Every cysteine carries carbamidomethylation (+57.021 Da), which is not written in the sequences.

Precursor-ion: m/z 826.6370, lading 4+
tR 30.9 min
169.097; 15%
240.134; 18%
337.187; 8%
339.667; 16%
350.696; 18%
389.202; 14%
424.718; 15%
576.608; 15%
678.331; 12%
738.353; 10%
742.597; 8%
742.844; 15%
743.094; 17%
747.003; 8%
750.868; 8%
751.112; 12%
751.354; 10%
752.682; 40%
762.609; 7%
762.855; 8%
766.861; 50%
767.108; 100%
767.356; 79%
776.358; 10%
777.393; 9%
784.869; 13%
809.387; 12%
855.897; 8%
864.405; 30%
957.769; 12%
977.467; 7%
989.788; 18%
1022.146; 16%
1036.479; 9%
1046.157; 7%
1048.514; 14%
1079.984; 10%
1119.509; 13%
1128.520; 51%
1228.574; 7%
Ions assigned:
y30++++ 13C	767.108
y30++++ 13C2	767.356
y22++	1128.520
y30++++	766.861
y22+++	752.682
y16++	864.405
b3	240.134
y6++	350.696
y29+++	989.788
y30+++	1022.146
b2	169.097
y16+++	576.608
b11	1048.514
y22-H2O++	1119.509
b7	678.331
y21++	1079.984
y23+++	776.358
y20++	1036.479
b8	777.393
b4	337.187
y16-NH3++	855.897
b10	977.467
y24++	1228.574
Peptide call: PAAPPPM[Oxidation]VAEAPSGGTEPGSEGERAEDSGQRPR
Probability: 90%
PTMs: oxidation on M7
Intensity explained: 74%
Bond coverage: 12 of 32
Species: Mus musculus
Precursor neutral mass: 3302.519 Da
Residues the ladder does not order: P1-A2, P5-M7, G14-E17, P18-D27, S28-R33

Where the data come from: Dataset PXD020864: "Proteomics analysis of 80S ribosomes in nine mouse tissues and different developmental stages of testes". Material from Mus musculus was analysed. Proteolysis: trypsin. Instrument: Orbitrap Fusion Lumos (fragmentation by HCD).